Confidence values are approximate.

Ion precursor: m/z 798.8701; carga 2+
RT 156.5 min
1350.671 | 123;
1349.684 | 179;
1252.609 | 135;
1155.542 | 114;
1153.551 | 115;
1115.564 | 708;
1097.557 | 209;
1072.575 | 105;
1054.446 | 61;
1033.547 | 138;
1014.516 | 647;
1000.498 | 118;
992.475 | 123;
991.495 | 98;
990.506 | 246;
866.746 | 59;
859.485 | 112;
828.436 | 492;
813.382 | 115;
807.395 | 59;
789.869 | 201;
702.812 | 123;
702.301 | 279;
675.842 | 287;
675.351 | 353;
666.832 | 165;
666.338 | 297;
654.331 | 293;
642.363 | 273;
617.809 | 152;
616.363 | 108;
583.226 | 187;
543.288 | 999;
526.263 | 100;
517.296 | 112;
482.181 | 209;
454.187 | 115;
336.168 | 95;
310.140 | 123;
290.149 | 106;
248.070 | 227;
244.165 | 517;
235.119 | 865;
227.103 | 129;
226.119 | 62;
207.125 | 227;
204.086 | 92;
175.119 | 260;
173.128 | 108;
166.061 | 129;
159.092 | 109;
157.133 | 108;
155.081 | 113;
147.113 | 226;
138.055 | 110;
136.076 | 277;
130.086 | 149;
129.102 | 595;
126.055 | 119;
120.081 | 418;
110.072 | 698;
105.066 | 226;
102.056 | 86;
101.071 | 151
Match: SC[+57.0215]PHTWWVPSSPR [99%]
Chemical formula: C72H101N21O19S
Error: -2.9 ppm
Residues whose order the peaks leave open: S1-C2, P3-H4, P9-P12
Fragment assignments: 110.072 -> imm. H, 159.092 -> imm. W, 175.119 -> y(1), 207.125 -> PH-CO internal, 235.119 -> PH internal, 248.070 -> b(2), 336.168 -> PHT internal, 454.187 -> a(4), 482.181 -> b(4), 526.263 -> y(5)-NH3, 543.288 -> y(5), 583.226 -> b(5), 617.809 -> y(10)-H2O++, 642.363 -> y(6), 666.338 -> y(11)-H2O++, 666.832 -> y(11)-NH3++, 702.812 -> b(12)-H2O++, 789.869 -> prec-H2O++, 807.395 -> PHTWWV internal, 828.436 -> y(7), 1014.516 -> y(8), 1054.446 -> b(8), 1097.557 -> y(9)-H2O, 1115.564 -> y(9), 1349.684 -> y(11)

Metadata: The sample material stems from Homo sapiens. Sample conditions: material: ejaculated spermatozoa. Digested with trypsin. Acquired with HCD fragmentation.